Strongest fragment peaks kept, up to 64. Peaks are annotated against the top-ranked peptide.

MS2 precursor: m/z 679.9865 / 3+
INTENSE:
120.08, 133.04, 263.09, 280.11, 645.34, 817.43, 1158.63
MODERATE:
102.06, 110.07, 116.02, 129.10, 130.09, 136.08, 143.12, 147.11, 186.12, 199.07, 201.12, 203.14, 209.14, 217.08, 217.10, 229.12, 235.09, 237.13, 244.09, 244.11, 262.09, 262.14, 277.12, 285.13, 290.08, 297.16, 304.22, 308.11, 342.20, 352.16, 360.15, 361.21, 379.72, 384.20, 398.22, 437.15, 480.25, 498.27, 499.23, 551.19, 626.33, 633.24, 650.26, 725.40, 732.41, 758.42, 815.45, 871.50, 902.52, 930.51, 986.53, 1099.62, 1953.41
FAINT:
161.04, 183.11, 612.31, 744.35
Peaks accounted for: 147.11 = y(1) +K, 262.14 = y(2) +D, 361.21 = y(3) +V, 498.27 = y(4) +H, 645.34 = y(5) +F, 758.42 = y(6) +I, 379.72 = y(6)^2+, 871.50 = y(7) +L, 986.53 = y(8) +D, 1099.62 = y(9) +L, 308.11 = b(2) +C[Carbamidomethyl]F, 437.15 = b(3) +E, 551.19 = b(4) +N, 650.26 = b(5) +V, 129.10 = y(1)-H2O, 130.09 = y(1)-NH3, 480.25 = y(4)-H2O, 133.04 = a(1), 280.11 = a(2), 201.12 = internal-LD-CO, 209.14 = internal-HV-CO, 229.12 = internal-LD, 237.13 = internal-HV, 244.09 = internal-EN, 262.09 = internal-C[Carbamidomethyl]E-CO, 277.12 = internal-FE, 285.13 = internal-FH, 290.08 = internal-C[Carbamidomethyl]E, 342.20 = internal-LDL, 352.16 = internal-HVD, 384.20 = internal-FHV, 398.22 = internal-IFH, 499.23 = internal-FHVD, 102.06 = imm E, 110.07 = imm H, 120.08 = imm F
Putative peptide: C[Carbamidomethyl]FENVC[Carbamidomethyl]ELDLIFHVDK - very high
Calculated mass: 2036.9336 Da; Share of listed intensity explained: 72%; Backbone bonds with an ion: 13 of 15; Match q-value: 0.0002; From protein: AP-3 complex subunit sigma-1 (AP3S1, Q92572); Protein positions: 100-115; Protein's organism: Homo sapiens; Order not fixed by the main ion series: C1-F2, C6-E7

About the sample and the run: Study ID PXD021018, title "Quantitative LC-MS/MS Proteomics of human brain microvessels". The sample was obtained from Homo sapiens. Recorded for this sample: material: brain microvessels; extract: tryptic peptides (FASP). Proteins were proteolysed with trypsin. Spectra were acquired by HCD fragmentation; the instrument was Q Exactive HF.